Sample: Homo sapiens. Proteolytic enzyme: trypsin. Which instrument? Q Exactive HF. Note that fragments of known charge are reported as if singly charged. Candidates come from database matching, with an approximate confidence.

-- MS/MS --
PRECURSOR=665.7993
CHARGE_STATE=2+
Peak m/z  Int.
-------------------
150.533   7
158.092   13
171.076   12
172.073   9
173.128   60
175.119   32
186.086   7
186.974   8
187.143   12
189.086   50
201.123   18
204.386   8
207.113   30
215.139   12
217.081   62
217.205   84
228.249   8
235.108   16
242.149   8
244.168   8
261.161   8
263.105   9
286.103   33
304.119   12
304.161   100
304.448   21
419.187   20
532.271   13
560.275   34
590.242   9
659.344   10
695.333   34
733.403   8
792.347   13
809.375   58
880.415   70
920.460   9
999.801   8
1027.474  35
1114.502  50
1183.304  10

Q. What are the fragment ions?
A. y2 at 304.161, y7 at 880.415, b2 at 217.081, y6 at 809.375, a2 at 189.086, y8 at 1027.474, y5 at 695.333, b3-H2O at 286.103, y1 at 175.119, int(SF-CO) at 207.113, y3 at 419.187, int(SF) at 235.108, y1-NH3 at 158.092, y4 at 532.271, y6-NH3 at 792.347, int(AN) at 186.086

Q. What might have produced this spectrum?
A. SESFANYIDER - confident, 99%